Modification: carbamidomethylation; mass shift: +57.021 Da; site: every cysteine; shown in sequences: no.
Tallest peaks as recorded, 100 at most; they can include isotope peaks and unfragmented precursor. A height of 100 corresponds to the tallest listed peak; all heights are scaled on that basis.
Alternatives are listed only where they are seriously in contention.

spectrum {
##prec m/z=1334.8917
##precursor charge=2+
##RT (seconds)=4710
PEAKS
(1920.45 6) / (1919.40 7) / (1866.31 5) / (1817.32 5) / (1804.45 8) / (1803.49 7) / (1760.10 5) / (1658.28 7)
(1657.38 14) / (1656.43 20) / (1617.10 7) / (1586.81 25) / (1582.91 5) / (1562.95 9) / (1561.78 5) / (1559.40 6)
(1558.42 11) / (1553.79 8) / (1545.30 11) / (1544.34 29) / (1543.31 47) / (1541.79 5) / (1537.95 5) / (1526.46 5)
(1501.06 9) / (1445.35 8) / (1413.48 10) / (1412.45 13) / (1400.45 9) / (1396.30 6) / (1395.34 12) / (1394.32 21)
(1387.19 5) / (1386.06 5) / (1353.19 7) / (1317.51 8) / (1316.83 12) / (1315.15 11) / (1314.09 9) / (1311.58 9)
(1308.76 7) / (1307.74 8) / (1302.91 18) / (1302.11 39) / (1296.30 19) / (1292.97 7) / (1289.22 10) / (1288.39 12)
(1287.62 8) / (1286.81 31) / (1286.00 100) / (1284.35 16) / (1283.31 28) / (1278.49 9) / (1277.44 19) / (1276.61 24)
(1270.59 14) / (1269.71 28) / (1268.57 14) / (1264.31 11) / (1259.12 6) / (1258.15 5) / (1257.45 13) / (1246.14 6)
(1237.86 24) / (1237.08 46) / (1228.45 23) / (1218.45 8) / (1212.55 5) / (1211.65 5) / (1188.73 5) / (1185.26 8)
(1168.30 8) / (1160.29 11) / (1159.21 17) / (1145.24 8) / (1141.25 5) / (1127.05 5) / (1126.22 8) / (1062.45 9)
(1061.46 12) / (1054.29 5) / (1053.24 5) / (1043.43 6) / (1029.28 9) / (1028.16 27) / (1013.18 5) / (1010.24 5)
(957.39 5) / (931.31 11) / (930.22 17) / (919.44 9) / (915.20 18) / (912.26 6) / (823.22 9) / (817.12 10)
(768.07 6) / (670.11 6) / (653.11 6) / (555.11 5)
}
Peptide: DS(ph)GS(ph)DEDFLMEDDDDS(ph)DYGSSK
Estimated confidence: very low, 35%
Could also be: DS(ph)GS(ph)DEDFLMEDDDDSDYGS(ph)SK (very low, 30%); DS(ph)GS(ph)DEDFLMEDDDDSDYGSS(ph)K (very low, 25%)
Protein: Nuclear ubiquitous casein and cyclin-dependent kinase substrate 1 (Nucks1, Q80XU3)
Location: 129-150
Measured neutral mass: 2667.769 Da
Identified fragments, assuming the first:
* 653.11 = b6-98
* 768.07 = b7-98
* 823.22 = y7
* 915.20 = b8-98
* 1013.18 = b8
* 1028.16 = b9-98
* 1029.28 = b9-98 13C
* 1053.24 = y9
* 1126.22 = b9
* 1127.05 = b9 13C
* 1159.21 = b10-98
* 1160.29 = b10-98 13C
* 1168.30 = y10
* 1185.26 = y11-98
* 1228.45 = y21-98(2+)
* 1257.45 = b10
* 1283.31 = y11
* 1284.35 = y11 13C
* 1286.00 = precursor-98(2+)
* 1288.39 = b11-98
* 1289.22 = b11-98 13C
* 1394.32 = y12-18
* 1395.34 = y12-18 13C
* 1412.45 = y12
* 1413.48 = y12 13C
* 1445.35 = y13-98
* 1526.46 = y13-17
* 1543.31 = y13
* 1544.34 = y13 13C
* 1558.42 = y14-98
* 1559.40 = y14-98 13C
* 1656.43 = y14
* 1657.38 = y14 13C
* 1803.49 = y15
* 1804.45 = y15 13C

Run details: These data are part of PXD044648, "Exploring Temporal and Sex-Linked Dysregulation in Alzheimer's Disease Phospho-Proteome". Organism(s): Mus musculus. Conditions of this sample: material: hippocampus; time: 9 months of age; extract: TiO2-enriched phosphopeptides. Digestion was done with trypsin. The mass spectrometer used was LTQ Orbitrap Elite, with CID as the fragmentation method. The fragment scans are low resolution (about ±0.5 m/z).